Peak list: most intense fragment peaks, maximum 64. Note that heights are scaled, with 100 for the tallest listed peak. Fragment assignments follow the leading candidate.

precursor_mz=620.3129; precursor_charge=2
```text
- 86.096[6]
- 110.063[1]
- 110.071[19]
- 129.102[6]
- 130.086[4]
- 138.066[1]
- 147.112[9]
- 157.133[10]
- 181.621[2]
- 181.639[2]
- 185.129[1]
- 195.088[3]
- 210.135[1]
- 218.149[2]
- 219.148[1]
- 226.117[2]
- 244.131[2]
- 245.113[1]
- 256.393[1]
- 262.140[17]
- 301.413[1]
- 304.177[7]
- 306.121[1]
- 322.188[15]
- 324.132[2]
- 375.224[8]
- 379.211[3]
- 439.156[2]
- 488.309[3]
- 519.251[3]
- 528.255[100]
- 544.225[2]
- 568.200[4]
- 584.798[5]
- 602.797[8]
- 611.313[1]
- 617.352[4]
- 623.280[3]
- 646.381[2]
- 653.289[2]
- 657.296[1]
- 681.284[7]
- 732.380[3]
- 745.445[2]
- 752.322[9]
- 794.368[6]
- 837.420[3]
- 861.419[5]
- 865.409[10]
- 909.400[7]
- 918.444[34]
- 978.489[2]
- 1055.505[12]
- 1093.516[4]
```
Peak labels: 147.112 [y1 +K], 262.140 [y2 +D], 375.224 [y3 +L], 488.309 [y4 +L], 617.352 [y5 +E], 732.380 [y6 +D], 861.419 [y7 +E], 918.444 [y8 +G], 1055.505 [y9 +H], 528.255 [y9^2+], 584.798 [y10^2+ +I], 185.129 [b2 +AI], 322.188 [b3 +H], 379.211 [b4 +G], 623.280 [b6 +ED], 752.322 [b7 +E], 865.409 [b8 +L], 978.489 [b9 +L], 1093.516 [b10 +D], 129.102 [y1-H2O], 130.086 [y1-NH3], 244.131 [y2-H2O], 245.113 [y2-NH3], 519.251 [y9-H2O^2+], 304.177 [b3-H2O], 157.133 [a2], 611.313 [precursor-H2O^2+], 195.088 [internal HG], 306.121 [internal HGE-H2O], 324.132 [internal HGE], 439.156 [internal HGED], 86.096 [imm L/I], 110.071 [imm H]
Ranked matches:
#1 AIHGEDELLDK - 99%
Elemental formula: C53H86N14O20
Mass error: -2.4 ppm
Intensity explained: 84%
Cleavages seen: 10 of 10
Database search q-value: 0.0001
Neutral mass: 1238.611 Da
Peptide ends: one end was not made by the enzyme

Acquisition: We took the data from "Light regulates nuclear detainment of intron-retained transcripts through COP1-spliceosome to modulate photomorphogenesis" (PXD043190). The sample is from Arabidopsis thaliana. The sample: genotype: DCS1 overexpression (YFP tag); treatment: immunoprecipitation bait DCS1 (YFP tag). Enzyme used for proteolysis: trypsin. Instrument: Orbitrap Fusion; fragmentation: HCD.